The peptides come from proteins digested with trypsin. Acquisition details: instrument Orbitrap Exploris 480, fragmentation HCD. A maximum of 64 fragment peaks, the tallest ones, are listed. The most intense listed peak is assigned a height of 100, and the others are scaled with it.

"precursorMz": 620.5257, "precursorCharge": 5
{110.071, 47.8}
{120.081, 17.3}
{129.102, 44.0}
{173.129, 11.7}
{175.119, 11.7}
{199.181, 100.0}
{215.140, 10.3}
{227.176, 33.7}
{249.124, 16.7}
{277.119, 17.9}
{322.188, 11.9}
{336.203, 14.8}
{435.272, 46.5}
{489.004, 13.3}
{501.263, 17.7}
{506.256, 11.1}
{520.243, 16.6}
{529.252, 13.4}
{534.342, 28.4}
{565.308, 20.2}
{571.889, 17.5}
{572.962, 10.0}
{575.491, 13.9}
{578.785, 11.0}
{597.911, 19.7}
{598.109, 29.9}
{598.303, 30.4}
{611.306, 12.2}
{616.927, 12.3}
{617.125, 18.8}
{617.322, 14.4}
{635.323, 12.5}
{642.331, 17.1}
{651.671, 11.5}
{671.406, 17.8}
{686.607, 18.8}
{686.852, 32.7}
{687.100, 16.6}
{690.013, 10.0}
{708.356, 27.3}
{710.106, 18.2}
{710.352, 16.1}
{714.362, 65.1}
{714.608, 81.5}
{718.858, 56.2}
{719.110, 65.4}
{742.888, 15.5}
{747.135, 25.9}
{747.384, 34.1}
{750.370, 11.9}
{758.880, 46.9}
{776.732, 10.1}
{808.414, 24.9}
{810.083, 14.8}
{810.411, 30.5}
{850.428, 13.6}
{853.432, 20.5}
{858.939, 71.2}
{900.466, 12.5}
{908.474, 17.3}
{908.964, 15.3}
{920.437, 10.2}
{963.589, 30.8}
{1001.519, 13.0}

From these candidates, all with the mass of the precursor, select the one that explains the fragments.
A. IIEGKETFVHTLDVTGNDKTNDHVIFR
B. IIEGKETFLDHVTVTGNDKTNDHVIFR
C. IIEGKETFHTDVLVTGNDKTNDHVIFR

It's B: IIEGKETFLDHVTVTGNDKTNDHVIFR.

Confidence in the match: 0.99
Explained peaks:
199.181	a2
858.939	y15^2
110.071	imm. H
758.880	y13^2
435.272	y3
227.176	b2
810.411	y21^3
598.109	y26^5 iso1
534.342	y4
708.356	y12^2
808.414	y14^2
853.432	y22^3
565.308	y9^2
597.911	y26^5
617.125	precursor-NH3^5
671.406	y5
501.263	y8^2
120.081	imm. F
908.474	y16^2
642.331	b11^2
249.124	internal TF
336.203	y5^2
617.322	precursor-NH3^5 iso1
850.428	y15-NH3^2
1001.519	y8
900.466	y7
616.927	precursor-H2O^5
750.370	y13-NH3^2
322.188	y2
175.119	y1
651.671	y17^3
506.256	y13^3
776.732	y20^3
690.013	y18^3
572.962	y15^3